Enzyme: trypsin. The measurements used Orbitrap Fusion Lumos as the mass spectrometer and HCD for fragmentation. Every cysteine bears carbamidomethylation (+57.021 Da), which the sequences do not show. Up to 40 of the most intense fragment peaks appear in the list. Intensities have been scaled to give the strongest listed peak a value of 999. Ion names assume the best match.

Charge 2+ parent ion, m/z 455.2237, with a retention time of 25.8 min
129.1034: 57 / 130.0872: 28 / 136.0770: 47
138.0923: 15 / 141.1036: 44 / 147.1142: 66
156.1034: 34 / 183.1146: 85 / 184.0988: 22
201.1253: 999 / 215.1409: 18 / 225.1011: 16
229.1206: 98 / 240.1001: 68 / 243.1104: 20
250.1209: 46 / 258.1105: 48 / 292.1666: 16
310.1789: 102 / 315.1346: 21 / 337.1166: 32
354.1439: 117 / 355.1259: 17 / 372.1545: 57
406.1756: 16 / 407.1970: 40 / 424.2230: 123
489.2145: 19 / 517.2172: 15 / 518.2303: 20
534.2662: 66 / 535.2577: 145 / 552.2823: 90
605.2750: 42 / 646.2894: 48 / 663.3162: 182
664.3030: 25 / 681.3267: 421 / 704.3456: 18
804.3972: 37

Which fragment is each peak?
147.1142 [y1 +K]; 310.1789 [y2 +Y]; 424.2230 [y3 +N]; 552.2823 [y4 +Q]; 681.3267 [y5 +E]; 229.1206 [b2 +DL]; 129.1034 [y1-18]; 130.0872 [y1-17]; 292.1666 [y2-18]; 407.1970 [y3-17]; 535.2577 [y4-17]; 663.3162 [y5-18]; 664.3030 [y5-17]; 201.1253 [a2]; 240.1001 [EQ-18 internal]; 243.1104 [QN internal]; 258.1105 [EQ internal]; 354.1439 [EQN-18 internal]; 372.1545 [EQN internal]; 406.1756 [QNY internal]; 136.0770 [Y immonium]

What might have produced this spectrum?
DLEQNYK
Estimated confidence: very strong
Next best: none found

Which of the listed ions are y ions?
y1, y2, y3, y4 and y5.

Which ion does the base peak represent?
m/z 201.1253 corresponds to a2, i.e. the first 2 residues (DL), charge 1+, minus CO.